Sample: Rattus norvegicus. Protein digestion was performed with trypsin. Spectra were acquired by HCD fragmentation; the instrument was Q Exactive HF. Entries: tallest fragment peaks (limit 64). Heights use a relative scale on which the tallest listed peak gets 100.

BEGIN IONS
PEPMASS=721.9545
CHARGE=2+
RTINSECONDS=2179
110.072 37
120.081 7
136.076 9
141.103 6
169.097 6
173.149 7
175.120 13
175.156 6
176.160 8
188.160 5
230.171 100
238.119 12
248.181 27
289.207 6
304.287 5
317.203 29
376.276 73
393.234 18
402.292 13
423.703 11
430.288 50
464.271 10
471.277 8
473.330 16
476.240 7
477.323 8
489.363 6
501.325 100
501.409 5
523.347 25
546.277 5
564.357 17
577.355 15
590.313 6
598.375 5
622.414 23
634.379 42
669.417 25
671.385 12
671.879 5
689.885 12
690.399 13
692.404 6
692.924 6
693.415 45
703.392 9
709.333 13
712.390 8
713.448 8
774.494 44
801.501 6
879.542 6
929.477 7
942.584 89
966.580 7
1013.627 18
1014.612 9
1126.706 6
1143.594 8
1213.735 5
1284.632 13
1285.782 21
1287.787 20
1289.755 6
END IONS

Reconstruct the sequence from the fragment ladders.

Charge 2+ and m/z 721.9545 put the neutral mass of the precursor at 1441.894 Da.

Reading from the C-terminal end, the y series starts at water plus a proton (19.018):
y1 376.276: +357.258 = K(+229.16)
y2 477.323: +101.047 = T
y3 564.357: +87.034 = S
y5 774.494: +210.137 = a gap that fits L/I + P (order open)
y7 942.584: +168.090 = a gap that fits A + P (order open)
y8 1013.627: +71.043 = A
y9 1126.706: +113.079 = L/I
Beyond the last y ion, up to the whole peptide (MH+): 316.20 = S with the terminal +229.16

The b ions, taken from the N-terminus, build up from a proton (1.007):
b1 317.203: +316.196 = S with the terminal +229.16
b2 430.288: +113.085 = L/I
b3 501.325: +71.037 = A
b4 598.375: +97.050 = P
b5 669.417: +71.042 = A
b7 879.542: +210.125 = a gap that fits L/I + P (order open)
b8 966.580: +87.038 = S
Delta mass, final b ion to full peptide (MH+ minus water): 458.31 = a gap that fits K(+229.16) + T (order open)

Reading, N- to C-terminus: [+229.1629]-SLAPA[210.125]STK[+229.1629] (unresolved stretches are given as masses). Mass does not tell L from I, so L stands for either.

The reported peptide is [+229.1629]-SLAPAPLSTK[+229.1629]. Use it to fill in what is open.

210.125 Da is PL, whose residues add up to 210.137.
Whole peptide: calculated 1441.891 Da, measured 1441.894.

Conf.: 99%
Assignments: b3 (501.325), whole tag (230.171), y7 (942.584), y1 (376.276), b2 (430.288), y5 (774.494), b1 (317.203), b5 (669.417), y8 (1013.627), y3 (564.357), a3 (473.330), a2 (402.292), y2 (477.323), precursor-NH3^2+ (713.448), b8 (966.580), internal AP (169.097), a1 (289.207), y9 (1126.706), internal AP-CO (141.103), b7 (879.542), b4 (598.375)